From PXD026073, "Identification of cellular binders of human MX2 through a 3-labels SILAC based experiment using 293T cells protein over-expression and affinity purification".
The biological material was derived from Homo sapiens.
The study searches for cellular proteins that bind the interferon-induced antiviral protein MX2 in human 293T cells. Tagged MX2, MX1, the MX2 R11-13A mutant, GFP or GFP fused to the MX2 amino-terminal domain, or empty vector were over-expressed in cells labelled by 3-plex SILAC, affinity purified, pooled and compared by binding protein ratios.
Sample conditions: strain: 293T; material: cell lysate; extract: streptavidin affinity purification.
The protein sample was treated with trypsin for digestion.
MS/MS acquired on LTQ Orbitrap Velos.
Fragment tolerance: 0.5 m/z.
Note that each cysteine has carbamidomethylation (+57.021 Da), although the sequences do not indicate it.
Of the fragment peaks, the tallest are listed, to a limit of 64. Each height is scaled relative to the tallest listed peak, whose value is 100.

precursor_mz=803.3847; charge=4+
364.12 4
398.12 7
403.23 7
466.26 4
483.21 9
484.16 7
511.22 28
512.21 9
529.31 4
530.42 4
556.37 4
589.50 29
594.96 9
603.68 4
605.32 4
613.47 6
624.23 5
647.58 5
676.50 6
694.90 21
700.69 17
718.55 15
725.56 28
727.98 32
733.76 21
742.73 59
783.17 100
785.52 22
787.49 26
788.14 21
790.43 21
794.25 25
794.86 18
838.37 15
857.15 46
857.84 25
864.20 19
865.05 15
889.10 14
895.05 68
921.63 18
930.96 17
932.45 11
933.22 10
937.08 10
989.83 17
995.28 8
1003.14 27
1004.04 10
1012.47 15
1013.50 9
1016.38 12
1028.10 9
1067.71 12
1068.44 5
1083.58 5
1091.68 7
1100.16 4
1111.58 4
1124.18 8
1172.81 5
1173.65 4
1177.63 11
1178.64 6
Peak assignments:
403.23	y3
589.50	y5
1012.47	y8
1111.58	y9
556.37	y9 2+
613.47	y10 2+
725.56	y12 2+
864.20	y14 2+
921.63	y15 2+
1003.14	y16 2+
1067.71	y17 2+
1124.18	y18 2+
838.37	y20 3+
857.15	y21 3+
895.05	y22 3+
989.83	y25 3+
1028.10	y26 3+
529.31	b5
742.73	b13 2+
1100.16	b19 2+
788.14	b20 3+
937.08	b24 3+
398.12	b4-H2O
511.22	b5-H2O
624.23	b6-H2O
733.76	b13-H2O 2+ or b19 3+
1013.50	y8 isotope
Rank 1: EDGNILGHKLEYN[+0.9840]YNSHNVYIM[+15.9949]ADKQK
Confidence: 0.50
Alternative assignments: EDGNILGHKLEYNYN[+0.9840]SHNVYIM[+15.9949]ADKQK (confidence 0.30); EDGNILGHKLEYNYNSHN[+0.9840]VYIM[+15.9949]ADKQK (confidence 0.15)
These differ only in where the modification sits.
Protein: Green fluorescent protein (GFP, P42212)
Location: 132-158
Neutral mass: 3209.510 Da